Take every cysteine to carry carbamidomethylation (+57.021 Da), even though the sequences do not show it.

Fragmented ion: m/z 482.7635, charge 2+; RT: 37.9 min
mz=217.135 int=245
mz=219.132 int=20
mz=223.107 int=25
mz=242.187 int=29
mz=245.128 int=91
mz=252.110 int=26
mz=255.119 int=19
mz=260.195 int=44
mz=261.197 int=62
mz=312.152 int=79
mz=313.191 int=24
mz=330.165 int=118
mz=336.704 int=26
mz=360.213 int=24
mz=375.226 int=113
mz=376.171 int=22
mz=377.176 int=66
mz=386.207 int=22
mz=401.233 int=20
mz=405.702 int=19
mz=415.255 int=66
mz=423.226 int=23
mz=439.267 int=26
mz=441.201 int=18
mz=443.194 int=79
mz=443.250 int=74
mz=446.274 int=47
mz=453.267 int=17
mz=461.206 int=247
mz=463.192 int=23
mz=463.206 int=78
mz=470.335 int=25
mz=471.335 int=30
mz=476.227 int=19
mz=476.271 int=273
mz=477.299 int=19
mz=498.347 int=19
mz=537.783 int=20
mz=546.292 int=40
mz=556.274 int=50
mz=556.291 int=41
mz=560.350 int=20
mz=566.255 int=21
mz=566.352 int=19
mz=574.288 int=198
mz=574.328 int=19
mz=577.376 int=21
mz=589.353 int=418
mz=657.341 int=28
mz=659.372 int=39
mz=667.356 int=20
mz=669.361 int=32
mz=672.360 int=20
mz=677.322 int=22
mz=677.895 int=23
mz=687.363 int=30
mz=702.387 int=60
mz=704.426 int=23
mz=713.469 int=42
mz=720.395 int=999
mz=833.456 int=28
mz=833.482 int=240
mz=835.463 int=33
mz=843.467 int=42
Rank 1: MLMLTDIK [almost certain, 99%]
Modifications: none
Formula: C42H77N9O12S2
Calculated monoisotopic mass: 963.5133 Da
Mass error: -0.9 ppm
Intensity explained: 65%
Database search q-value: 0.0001
Protein match: Acetylglutamate kinase (argB, B8GYF5)
Species: Caulobacter vibrioides
Stretches of unproven order: I7-K8
Marked peaks:
mz=217.135 int=245 a2
mz=219.132 int=20 ?
mz=223.107 int=25 ?
mz=242.187 int=29 y2-H2O
mz=245.128 int=91 b2
mz=252.110 int=26 ?
mz=255.119 int=19 ?
mz=260.195 int=44 y2
mz=261.197 int=62 ?
mz=312.152 int=79 LTD-H2O internal
mz=313.191 int=24 ?
mz=330.165 int=118 LTD internal
mz=336.704 int=26 ?
mz=360.213 int=24 ?
mz=375.226 int=113 y3
mz=376.171 int=22 b3
mz=377.176 int=66 ?
mz=386.207 int=22 ?
mz=401.233 int=20 ?
mz=405.702 int=19 ?
mz=415.255 int=66 ?
mz=423.226 int=23 ?
mz=439.267 int=26 ?
mz=441.201 int=18 ?
mz=443.194 int=79 ?
mz=443.250 int=74 LTDI internal
mz=446.274 int=47 ?
mz=453.267 int=17 ?
mz=461.206 int=247 MLTD internal
mz=463.192 int=23 ?
mz=463.206 int=78 ?
mz=470.335 int=25 ?
mz=471.335 int=30 ?
mz=476.227 int=19 ?
mz=476.271 int=273 y4
mz=477.299 int=19 ?
mz=498.347 int=19 ?
mz=537.783 int=20 ?
mz=546.292 int=40 ?
mz=556.274 int=50 ?
mz=556.291 int=41 ?
mz=560.350 int=20 ?
mz=566.255 int=21 ?
mz=566.352 int=19 ?
mz=574.288 int=198 ?
mz=574.328 int=19 ?
mz=577.376 int=21 ?
mz=589.353 int=418 y5
mz=657.341 int=28 ?
mz=659.372 int=39 ?
mz=667.356 int=20 ?
mz=669.361 int=32 ?
mz=672.360 int=20 ?
mz=677.322 int=22 ?
mz=677.895 int=23 ?
mz=687.363 int=30 ?
mz=702.387 int=60 y6-H2O
mz=704.426 int=23 ?
mz=713.469 int=42 ?
mz=720.395 int=999 y6
mz=833.456 int=28 ?
mz=833.482 int=240 y7
mz=835.463 int=33 ?
mz=843.467 int=42 ?

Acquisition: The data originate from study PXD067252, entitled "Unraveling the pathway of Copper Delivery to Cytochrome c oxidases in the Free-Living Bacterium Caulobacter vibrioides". The biological material was derived from Caulobacter vibrioides NA1000. Sample details: strain: NA1000; material: whole cells. Digestion: trypsin. The peptides were measured on timsTOF Pro.